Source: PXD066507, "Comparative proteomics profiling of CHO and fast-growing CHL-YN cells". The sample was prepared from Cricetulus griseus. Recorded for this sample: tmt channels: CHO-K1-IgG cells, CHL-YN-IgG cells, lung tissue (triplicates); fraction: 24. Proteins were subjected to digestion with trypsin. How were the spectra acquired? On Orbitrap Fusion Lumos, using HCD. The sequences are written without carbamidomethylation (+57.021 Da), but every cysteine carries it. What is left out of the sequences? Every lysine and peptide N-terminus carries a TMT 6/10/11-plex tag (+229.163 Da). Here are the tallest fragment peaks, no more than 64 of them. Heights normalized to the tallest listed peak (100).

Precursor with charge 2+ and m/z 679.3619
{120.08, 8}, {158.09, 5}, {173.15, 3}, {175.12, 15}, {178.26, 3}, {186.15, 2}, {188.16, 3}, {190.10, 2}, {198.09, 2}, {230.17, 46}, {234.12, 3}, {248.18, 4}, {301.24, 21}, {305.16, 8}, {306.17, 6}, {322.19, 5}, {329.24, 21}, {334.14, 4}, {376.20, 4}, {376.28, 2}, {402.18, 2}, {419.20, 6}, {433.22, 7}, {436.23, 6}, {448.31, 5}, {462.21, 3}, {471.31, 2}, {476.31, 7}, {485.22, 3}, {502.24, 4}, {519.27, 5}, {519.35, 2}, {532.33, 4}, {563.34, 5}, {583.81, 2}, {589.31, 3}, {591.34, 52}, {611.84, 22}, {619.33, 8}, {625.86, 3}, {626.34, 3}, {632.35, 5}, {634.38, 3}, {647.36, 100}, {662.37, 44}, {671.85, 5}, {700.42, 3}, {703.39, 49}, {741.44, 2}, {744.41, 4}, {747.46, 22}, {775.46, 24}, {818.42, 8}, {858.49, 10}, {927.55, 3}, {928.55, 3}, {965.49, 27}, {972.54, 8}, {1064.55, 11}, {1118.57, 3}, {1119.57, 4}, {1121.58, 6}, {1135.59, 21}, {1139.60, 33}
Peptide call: VFDAIM(+15.99)NFR [very high, 99%]
Elemental formula: C59[13C]4H97N14[15N]O16S; Monoisotopic mass: 1356.7063 Da; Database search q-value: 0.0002; Measured neutral mass: 1356.709 Da; Stretches of unproven order: none
Identified fragments: precursor-CH4SO^2+ (647.36), b3 (591.34), y6-CH4SO (703.39), tag ion (230.17), b4 (662.37), y8-CH4SO (965.49), b5 (775.46), a5 (747.46), b1 (329.24), a1 (301.24), y1 (175.12), b6-CH4SO (858.49), y7-CH4SO (818.42), b7-CH4SO (972.54), y2-NH3 (305.16), F immonium (120.08), b2 (476.31), y3-NH3 (419.20), y3 (436.23), y1-NH3 (158.09), a2 (448.31), a3 (563.34), y4-CH4SO (519.27), y2 (322.19), y5-CH4SO (632.35), internal FDA (334.14), a4 (634.38)